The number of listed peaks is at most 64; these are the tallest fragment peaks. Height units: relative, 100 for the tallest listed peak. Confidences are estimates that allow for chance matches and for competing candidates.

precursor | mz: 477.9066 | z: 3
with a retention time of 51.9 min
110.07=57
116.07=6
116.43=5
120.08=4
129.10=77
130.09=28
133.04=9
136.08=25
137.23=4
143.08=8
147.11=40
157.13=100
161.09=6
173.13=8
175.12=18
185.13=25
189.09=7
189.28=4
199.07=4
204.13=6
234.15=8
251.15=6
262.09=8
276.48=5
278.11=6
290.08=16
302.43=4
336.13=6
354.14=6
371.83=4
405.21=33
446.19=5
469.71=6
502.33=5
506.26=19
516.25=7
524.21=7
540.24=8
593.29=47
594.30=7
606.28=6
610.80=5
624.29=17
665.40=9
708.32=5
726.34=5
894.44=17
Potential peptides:
* ALDTHSTISTGGSGK (confidence 99%)
Modified residues: none | Chemical formula: C58H98N18O24 | Calculated mass: 1430.7001 Da | Bond coverage: 9 of 14 | Source protein: Aminotransferase class I/classII large domain-containing protein (TRIADDRAFT_58556, B3S311) | Location: 96-110 | Neutral mass: 1430.698 Da | Order taken from the database: A1-L2, D3-T4, S6-T7, G11-S13
Identified fragments:
110.07=57 imm H
116.07=6 unassigned
116.43=5 unassigned
120.08=4 unassigned
129.10=77 y(1)-H2O
130.09=28 y(1)-NH3
133.04=9 unassigned
136.08=25 unassigned
137.23=4 unassigned
143.08=8 unassigned
147.11=40 y(1)
157.13=100 a(2)
161.09=6 int(ST-CO)
173.13=8 unassigned
175.12=18 unassigned
185.13=25 b(2)
189.09=7 int(ST)
189.28=4 unassigned
199.07=4 unassigned
204.13=6 y(2)
234.15=8 unassigned
251.15=6 unassigned
262.09=8 unassigned
276.48=5 unassigned
278.11=6 unassigned
290.08=16 unassigned
302.43=4 unassigned
336.13=6 int(DTH-H2O)
354.14=6 int(DTH)
371.83=4 unassigned
405.21=33 y(5)
446.19=5 unassigned
469.71=6 unassigned
502.33=5 unassigned
506.26=19 y(6)
516.25=7 y(11)(2+)
524.21=7 unassigned
540.24=8 unassigned
593.29=47 y(7)
594.30=7 unassigned
606.28=6 unassigned
610.80=5 unassigned
624.29=17 y(13)(2+)
665.40=9 unassigned
708.32=5 unassigned
726.34=5 b(7)
894.44=17 y(10)

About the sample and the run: Organism(s): Trichoplax sp. H2. Conditions of this sample: material: whole animals. Enzymatic digestion was performed using trypsin. For these measurements the instrument was Q Exactive and fragmentation was done by HCD.